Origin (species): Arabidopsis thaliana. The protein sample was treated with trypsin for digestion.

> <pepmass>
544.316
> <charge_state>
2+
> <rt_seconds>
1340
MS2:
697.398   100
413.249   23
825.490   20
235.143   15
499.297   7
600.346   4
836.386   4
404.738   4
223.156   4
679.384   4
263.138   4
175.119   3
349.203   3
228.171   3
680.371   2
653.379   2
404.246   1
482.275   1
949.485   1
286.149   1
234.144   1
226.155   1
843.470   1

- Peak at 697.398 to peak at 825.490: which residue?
  The peaks are 128.092 apart, matching lysine (K) with residue mass 128.095.

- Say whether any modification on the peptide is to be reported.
  No modification to report.

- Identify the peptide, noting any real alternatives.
  YVKPTPVQR - near certain

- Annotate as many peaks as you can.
  175.119 is y1; 226.155 is internal-KP; 228.171 is internal-VK; 235.143 is a2; 263.138 is b2; 286.149 is y2-NH3; 349.203 is y6²⁺; 404.246 is y7-H2O²⁺; 404.738 is y7-NH3²⁺; 413.249 is y7²⁺; 482.275 is y4-NH3; 499.297 is y4; 600.346 is y5; 679.384 is y6-H2O; 680.371 is y6-NH3; 697.398 is y6; 825.490 is y7

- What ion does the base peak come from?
  m/z 697.398 corresponds to y6, i.e. the last 6 residues (PTPVQR), charge 1+.

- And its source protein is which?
  DEAD-box ATP-dependent RNA helicase 37 (RH37, Q84W89), residues 179 to 187 (shared; other genes: 3).